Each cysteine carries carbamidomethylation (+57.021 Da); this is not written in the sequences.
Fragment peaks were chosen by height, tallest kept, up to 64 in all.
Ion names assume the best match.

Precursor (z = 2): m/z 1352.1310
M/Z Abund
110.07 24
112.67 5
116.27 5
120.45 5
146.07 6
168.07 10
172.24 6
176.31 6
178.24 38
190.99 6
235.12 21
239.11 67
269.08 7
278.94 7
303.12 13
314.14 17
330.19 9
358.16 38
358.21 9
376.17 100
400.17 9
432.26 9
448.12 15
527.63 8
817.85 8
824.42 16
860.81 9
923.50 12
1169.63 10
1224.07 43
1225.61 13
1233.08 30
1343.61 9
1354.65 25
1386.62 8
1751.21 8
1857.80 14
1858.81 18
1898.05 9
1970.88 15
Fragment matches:
432.26 y4
824.42 y8
923.50 y9
1225.61 y12
1354.65 y13
1857.80 y17
1970.88 y18
1233.08 y22 2+
239.11 b2
376.17 b3
1224.07 y22-H2O 2+
358.16 b3-H2O
817.85 b14-H2O 2+
1343.61 precursor-NH3 2+
235.12 HP internal
358.21 PIF internal
110.07 immonium H
1858.81 y17 M+1
Peptide matches:
1. THHPIFINCNDESSQVGSFTSGLR (high, 90%)
Theoretical neutral mass: 2702.2507 Da
Precursor error: -1.2 ppm
Explained intensity: 69%
Bond coverage: 9 of 23
Observed mass: 2702.247 Da
Order not fixed by the main ion series: T1-H2, P4-F6, N8-D11, S13-Q15, G17-T20, S21-R24

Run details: Sample from Prevotella intermedia ATCC 25611 = DSM 20706. Sample conditions: strain: ATCC 25611. Peptides were produced with trypsin as the protease. Instrument = Orbitrap Fusion Lumos.